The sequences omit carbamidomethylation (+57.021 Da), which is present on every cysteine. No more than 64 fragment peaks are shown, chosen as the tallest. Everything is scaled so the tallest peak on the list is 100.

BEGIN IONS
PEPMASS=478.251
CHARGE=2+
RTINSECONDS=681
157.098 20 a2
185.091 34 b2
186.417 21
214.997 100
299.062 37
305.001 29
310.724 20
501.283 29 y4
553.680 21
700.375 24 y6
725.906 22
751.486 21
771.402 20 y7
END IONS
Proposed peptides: {"SPAQAPTQR": "probable"}
PTMs: none; Theoretical neutral mass: 954.4883 Da; Bond coverage: 3 of 8; Precursor neutral mass: 954.487 Da; Order not shown by the fragments: S1-P2, Q4-A5, P6-R9

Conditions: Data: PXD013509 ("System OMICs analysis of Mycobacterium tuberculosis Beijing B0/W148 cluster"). Sample organism: Mycobacterium tuberculosis. Sample details: material: cells; medium: Middlebrook 7H9 with OADC; extract: whole-cell lysate, in-gel trypsin digest. Digested with trypsin. Measurements were performed with Q Exactive as the instrument.